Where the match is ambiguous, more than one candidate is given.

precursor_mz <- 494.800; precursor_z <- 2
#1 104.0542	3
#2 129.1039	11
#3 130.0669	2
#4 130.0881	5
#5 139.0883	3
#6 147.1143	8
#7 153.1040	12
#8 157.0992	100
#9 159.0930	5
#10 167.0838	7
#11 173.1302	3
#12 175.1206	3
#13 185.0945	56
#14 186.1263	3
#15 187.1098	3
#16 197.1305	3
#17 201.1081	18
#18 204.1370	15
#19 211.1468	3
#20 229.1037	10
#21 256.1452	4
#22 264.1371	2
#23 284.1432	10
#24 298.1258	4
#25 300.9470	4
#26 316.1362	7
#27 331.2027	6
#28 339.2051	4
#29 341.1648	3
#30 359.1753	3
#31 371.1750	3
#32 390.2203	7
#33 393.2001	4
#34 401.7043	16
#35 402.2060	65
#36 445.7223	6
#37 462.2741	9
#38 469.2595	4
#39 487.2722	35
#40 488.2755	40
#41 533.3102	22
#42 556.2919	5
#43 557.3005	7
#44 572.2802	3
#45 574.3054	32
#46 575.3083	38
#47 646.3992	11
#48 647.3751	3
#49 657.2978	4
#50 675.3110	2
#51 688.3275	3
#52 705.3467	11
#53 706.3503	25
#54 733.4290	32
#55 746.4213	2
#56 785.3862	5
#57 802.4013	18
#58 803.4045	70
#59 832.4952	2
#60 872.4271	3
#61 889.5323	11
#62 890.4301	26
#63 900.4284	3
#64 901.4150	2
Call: VGVSLATVSR
Estimated probability: 99%
Modifications: none
Interpreted peaks: 175.12 -> y1, 462.27 -> y4, 533.31 -> y5, 646.40 -> y6, 733.43 -> y7, 832.50 -> y8, 889.53 -> y9, 157.10 -> b2, 139.09 -> b2-H2O, 129.10 -> a2

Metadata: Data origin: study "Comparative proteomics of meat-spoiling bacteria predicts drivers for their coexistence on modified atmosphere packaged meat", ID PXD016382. Sample conditions: material: bacterial cells; medium: meat simulation medium; time: exponential growth phase. Proteins were proteolysed with trypsin. For these measurements the instrument was Q Exactive HF-X and fragmentation was done by HCD.